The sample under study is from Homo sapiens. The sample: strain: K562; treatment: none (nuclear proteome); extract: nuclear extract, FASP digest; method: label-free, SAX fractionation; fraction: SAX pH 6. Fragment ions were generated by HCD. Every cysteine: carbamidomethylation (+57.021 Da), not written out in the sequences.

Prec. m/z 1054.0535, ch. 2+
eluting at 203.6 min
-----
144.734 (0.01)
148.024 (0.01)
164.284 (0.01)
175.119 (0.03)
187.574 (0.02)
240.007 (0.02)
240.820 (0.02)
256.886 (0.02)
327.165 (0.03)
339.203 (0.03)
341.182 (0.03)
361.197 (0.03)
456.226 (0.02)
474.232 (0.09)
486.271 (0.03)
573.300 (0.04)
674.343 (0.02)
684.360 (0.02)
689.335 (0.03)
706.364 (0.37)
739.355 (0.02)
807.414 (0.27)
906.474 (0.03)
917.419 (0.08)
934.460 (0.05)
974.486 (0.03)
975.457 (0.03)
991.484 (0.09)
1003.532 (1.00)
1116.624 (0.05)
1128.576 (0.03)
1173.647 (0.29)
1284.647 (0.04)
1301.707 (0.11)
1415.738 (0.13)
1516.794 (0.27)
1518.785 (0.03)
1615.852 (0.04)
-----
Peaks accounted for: 175.12: y1 +R | 361.20: y2 +W | 706.36: y5 +PTF | 807.41: y6 +T | 906.47: y7 +V | 1003.53: y8 +P | 1116.62: y9 +L | 1173.65: y10 +G | 1301.71: y11 +Q | 1415.74: y12 +N | 1516.79: y13 +T | 1615.85: y14 +V | 934.46: b9 | 991.48: b10 +G | 689.34: y5-NH3 | 474.23: b5-H2O | 573.30: b6-H2O | 674.34: b7-H2O
Potential peptides:
#1 VAFSSVTNQGLPVTPTFWR (0.99)
Modified residues: none; Calculated mass: 2106.0898 Da; Precursor error: +1.2 ppm; Cleavages seen: 12 of 18; Taxon: Homo sapiens; Residues the ladder does not order: V1-S5, P15-F17